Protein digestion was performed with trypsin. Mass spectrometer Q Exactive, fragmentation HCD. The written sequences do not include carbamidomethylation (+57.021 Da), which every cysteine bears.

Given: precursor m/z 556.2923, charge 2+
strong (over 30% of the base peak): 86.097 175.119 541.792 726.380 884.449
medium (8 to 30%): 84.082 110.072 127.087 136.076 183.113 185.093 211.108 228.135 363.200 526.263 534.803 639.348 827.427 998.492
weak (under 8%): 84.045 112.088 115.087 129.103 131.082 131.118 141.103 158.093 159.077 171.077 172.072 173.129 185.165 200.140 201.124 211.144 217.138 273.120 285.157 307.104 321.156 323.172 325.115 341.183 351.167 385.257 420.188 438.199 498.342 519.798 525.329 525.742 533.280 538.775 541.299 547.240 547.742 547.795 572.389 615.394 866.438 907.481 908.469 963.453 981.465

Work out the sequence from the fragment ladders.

Neutral precursor mass: 1110.570 Da, from m/z 556.2923 at charge 2+.

y ladder (C-terminus first), start = water + proton (19.018):
y1 175.119: +156.101 = R
y3 363.200: +188.081 = a gap (could be G + M, or S + T, in either order)
y4 526.263: +163.063 = Y
y5 639.348: +113.085 = L/I
y6 726.380: +87.032 = S
y7 827.427: +101.047 = T
y8 884.449: +57.022 = G
y9 998.492: +114.043 = N
Going from the last y ion to the whole peptide (MH+): 113.09 = L/I

b ions: N-terminus first, starting mass one proton (1.007):
b2 228.135: +227.128 = a gap (could be A + R, or L/I + N, or Q + V, in either order)
b3 285.157: +57.022 = G

Together the steps give LNGTSLY[gap 188.081]R, with each open stretch written as its mass. Any L could be I.

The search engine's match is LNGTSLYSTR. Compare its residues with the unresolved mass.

- ST: calculated 188.080, observed 188.081
The whole peptide comes to 1110.567 Da, against 1110.570 measured.

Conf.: firm
Fragment ions: {"y1": 175.119, "y3": 363.200, "y4": 526.263, "y5": 639.348, "y6": 726.380, "y7": 827.427, "y8": 884.449, "y9": 998.492, "b2": 228.135, "b3": 285.157, "y1-NH3": 158.093, "y8-H2O": 866.438, "y9-NH3": 981.465, "b2-NH3": 211.108, "a2": 200.140, "int GT-CO": 131.082, "int GT": 159.077, "int NG": 172.072, "int SL-CO": 173.129, "int SL-H2O": 183.113, "int SL": 201.124, "int NGT": 273.120, "imm(L/I)": 86.097, "imm(R-NH3)": 112.088, "imm(Y)": 136.076}